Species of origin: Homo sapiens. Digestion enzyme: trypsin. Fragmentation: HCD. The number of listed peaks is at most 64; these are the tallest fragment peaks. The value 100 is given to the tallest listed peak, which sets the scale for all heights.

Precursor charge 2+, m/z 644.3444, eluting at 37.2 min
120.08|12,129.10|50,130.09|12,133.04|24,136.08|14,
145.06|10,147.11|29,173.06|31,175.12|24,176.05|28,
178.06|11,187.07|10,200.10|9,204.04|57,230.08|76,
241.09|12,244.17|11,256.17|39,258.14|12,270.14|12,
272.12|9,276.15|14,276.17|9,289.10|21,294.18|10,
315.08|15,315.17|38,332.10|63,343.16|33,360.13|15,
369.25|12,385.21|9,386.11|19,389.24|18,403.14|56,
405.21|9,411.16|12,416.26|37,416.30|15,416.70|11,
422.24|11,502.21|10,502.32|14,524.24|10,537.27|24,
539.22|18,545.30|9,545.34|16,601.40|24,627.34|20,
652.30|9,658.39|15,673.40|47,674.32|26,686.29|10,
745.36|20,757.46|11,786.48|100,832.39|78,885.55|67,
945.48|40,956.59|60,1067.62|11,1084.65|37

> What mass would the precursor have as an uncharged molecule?
Neutral mass: 1286.674 Da; formula: (m/z − 1.00728) × 2.

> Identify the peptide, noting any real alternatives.
[Carbamyl]-C[Carbamidomethyl]QAVIQELRK
Estimated confidence: 99%

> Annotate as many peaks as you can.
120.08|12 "unknown",129.10|50 "y1-H2O",130.09|12 "y1-NH3",133.04|24 "imm. C(cam)",136.08|14 "unknown",
145.06|10 "unknown",147.11|29 "y1",173.06|31 "unknown",175.12|24 "unknown",176.05|28 "a1",
178.06|11 "unknown",187.07|10 "unknown",200.10|9 "QA internal",204.04|57 "b1",230.08|76 "unknown",
241.09|12 "unknown",244.17|11 "unknown",256.17|39 "unknown",258.14|12 "unknown",270.14|12 "unknown",
272.12|9 "unknown",276.15|14 "unknown",276.17|9 "unknown",289.10|21 "unknown",294.18|10 "unknown",
315.08|15 "b2-NH3",315.17|38 "unknown",332.10|63 "b2",343.16|33 "unknown",360.13|15 "unknown",
369.25|12 "unknown",385.21|9 "unknown",386.11|19 "b3-NH3",389.24|18 "unknown",403.14|56 "b3",
405.21|9 "unknown",411.16|12 "unknown",416.26|37 "unknown",416.30|15 "y3",416.70|11 "unknown",
422.24|11 "unknown",502.21|10 "b4",502.32|14 "unknown",524.24|10 "unknown",537.27|24 "unknown",
539.22|18 "unknown",545.30|9 "unknown",545.34|16 "y4",601.40|24 "unknown",627.34|20 "unknown",
652.30|9 "unknown",658.39|15 "unknown",673.40|47 "y5",674.32|26 "unknown",686.29|10 "unknown",
745.36|20 "unknown",757.46|11 "unknown",786.48|100 "y6",832.39|78 "unknown",885.55|67 "y7",
945.48|40 "unknown",956.59|60 "y8",1067.62|11 "y9-NH3",1084.65|37 "y9"

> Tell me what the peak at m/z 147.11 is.
At m/z 147.11: y1, corresponding to the last residue (K), charge 1+.